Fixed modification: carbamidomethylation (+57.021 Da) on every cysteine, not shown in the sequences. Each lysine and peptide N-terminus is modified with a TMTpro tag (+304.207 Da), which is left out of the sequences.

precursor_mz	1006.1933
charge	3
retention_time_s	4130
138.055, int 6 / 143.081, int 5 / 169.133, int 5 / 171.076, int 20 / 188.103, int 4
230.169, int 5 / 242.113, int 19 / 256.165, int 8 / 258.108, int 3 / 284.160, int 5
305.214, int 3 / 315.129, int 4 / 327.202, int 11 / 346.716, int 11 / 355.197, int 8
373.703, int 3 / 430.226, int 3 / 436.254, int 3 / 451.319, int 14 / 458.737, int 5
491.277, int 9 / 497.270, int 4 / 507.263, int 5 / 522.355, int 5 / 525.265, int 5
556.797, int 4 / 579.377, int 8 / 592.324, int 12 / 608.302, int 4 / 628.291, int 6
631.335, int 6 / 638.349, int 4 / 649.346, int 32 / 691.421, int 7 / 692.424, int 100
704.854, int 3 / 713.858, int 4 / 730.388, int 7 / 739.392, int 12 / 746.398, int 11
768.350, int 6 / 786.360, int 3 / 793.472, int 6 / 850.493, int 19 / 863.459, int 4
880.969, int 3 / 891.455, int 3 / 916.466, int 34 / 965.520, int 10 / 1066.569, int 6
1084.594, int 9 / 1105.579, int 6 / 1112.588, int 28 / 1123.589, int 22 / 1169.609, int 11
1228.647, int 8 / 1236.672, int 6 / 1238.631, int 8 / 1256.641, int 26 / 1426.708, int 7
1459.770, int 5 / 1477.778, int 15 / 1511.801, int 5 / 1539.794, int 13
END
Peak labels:
* 451.319 = y1
* 522.355 = y2
* 579.377 = y3
* 692.424 = y4
* 346.716 = y4^2
* 793.472 = y5
* 850.493 = y6
* 965.520 = y7
* 1066.569 = y8
* 1123.589 = y9
* 1236.672 = y10
* 1477.778 = y13
* 739.392 = y13^2
* 880.969 = y16^2
* 491.277 = b2
* 592.324 = b3
* 649.346 = b4
* 746.398 = b5
* 916.466 = b7
* 1112.588 = b9
* 1169.609 = b10
* 1256.641 = b11
* 1426.708 = b13
* 1539.794 = b14
* 1105.579 = y9-H2O
* 1459.770 = y13-H2O
* 730.388 = y13-H2O^2
* 631.335 = b4-H2O
* 1238.631 = b11-H2O
* 1084.594 = a9
* 1228.647 = a11
* 1511.801 = a14
* 143.081 = internal P[Oxidation]G-CO
* 171.076 = internal P[Oxidation]G
* 242.113 = internal P[Oxidation]GA
* 258.108 = internal GSP[Oxidation]
* 284.160 = internal P[Oxidation]GL
* 315.129 = internal GSP[Oxidation]G
* 355.197 = internal LP[Oxidation]GA
* 525.265 = internal P[Oxidation]GLP[Oxidation]GA
* 305.214 = whole tag
Call: GETGPP[Oxidation]GPVGSP[Oxidation]GLP[Oxidation]GAIGTDGTP[Oxidation]GAK
Conf.: 75%

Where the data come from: The sample was taken from Homo sapiens. The enzyme used for digestion was trypsin. Fragmentation: HCD; instrument: Orbitrap Exploris 480.